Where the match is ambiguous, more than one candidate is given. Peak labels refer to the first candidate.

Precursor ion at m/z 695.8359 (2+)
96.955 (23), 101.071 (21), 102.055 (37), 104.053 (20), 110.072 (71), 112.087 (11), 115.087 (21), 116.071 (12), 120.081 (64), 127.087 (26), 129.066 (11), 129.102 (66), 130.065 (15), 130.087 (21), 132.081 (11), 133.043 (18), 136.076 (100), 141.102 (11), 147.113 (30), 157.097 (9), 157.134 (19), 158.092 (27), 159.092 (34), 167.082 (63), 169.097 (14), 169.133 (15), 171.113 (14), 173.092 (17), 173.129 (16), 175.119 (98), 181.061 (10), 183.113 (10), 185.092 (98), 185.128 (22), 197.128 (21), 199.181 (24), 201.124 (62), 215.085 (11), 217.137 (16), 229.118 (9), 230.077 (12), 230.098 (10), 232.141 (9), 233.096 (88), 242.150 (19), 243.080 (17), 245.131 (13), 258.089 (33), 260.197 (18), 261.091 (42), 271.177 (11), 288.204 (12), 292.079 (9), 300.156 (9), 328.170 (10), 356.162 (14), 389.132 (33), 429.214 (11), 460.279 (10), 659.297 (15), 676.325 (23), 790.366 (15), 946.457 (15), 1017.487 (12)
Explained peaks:
a1+: 102.055
imm M: 104.053
imm R-NH3: 112.087
imm C(cam): 133.043
y1-NH3+: 158.092
y1+: 175.119
a2+: 233.096
int. LAG: 242.150
b2-H2O+: 243.080
b2+: 261.091
y2-NH3+: 271.177
y2+: 288.204
b3-H2O+: 356.162
int. PC[Carbamidomethyl]M: 389.132
y5-NH3+: 659.297
y5+: 676.325
y6+: 790.366
y8+: 946.457
y9+: 1017.487
Best candidate: EMLAGVNPC[Carbamidomethyl]MIR
Match confidence: 99%
Chemical formula: C57H99N17O17S3
Precursor error: +0.4 ppm
Share of listed intensity explained: 32%
Stretches of unproven order: E1-M2, G5-V6, P8-M10

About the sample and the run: Digestion was done with trypsin. Fragment ions were generated by HCD.